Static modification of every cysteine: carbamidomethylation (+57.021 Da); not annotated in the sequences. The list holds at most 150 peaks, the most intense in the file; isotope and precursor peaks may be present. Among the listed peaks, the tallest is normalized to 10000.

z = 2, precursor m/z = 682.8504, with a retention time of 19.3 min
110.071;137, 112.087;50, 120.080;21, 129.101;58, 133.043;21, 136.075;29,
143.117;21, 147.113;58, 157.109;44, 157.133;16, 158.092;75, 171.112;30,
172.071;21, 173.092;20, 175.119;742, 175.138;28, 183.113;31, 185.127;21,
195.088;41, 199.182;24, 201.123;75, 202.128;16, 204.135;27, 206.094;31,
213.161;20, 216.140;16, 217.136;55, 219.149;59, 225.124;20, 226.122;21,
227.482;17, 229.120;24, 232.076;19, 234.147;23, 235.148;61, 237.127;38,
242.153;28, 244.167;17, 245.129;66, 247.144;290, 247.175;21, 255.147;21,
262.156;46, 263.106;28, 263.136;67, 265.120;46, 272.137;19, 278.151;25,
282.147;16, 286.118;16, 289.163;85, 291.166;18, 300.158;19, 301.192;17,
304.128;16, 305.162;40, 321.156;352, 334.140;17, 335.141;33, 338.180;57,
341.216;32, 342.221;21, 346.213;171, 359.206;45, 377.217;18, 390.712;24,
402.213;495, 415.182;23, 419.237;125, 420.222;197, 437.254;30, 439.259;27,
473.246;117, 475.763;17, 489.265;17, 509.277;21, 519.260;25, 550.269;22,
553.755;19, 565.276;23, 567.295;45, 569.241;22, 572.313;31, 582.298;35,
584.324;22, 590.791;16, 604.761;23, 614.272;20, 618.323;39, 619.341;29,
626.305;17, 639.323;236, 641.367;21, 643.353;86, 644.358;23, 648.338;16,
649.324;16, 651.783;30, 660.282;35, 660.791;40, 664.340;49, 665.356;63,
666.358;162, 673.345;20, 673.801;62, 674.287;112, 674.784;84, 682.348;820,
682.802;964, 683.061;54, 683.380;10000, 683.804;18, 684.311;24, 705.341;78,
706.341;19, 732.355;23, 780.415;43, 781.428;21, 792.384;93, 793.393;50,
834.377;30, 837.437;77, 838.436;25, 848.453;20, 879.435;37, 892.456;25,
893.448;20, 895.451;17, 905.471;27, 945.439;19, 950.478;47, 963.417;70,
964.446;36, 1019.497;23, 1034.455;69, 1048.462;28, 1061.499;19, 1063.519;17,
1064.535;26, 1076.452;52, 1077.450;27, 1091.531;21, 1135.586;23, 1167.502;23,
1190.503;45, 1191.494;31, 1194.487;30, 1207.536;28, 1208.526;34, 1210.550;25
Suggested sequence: LADDLGHAVPNSR
Probability: 99%
Error: +1.3 ppm
Intensity explained: 9%
Observed mass: 1363.686 Da
Assignments:
110.071,imm(H)
112.087,imm(R-NH3)
157.109,y1-H2O
157.133,a2
158.092,y1-NH3
175.119,y1
185.127,b2
245.129,y2-NH3
262.156,y2
282.147,b3-H2O
300.158,b3
390.712,y7²⁺
415.182,b4
473.246,y4
475.763,y9²⁺
572.313,y5
590.791,y11²⁺
626.305,y12²⁺
643.353,y6
644.358,y6 13C
780.415,y7
837.437,y8
838.436,y8 13C
892.456,b9

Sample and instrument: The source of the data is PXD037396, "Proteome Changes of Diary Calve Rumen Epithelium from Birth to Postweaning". Origin (species): Bos taurus. Sample conditions: strain: Holstein; material: rumen epithelium. The sample was digested using trypsin. Instrument: Q Exactive HF; fragmentation: HCD.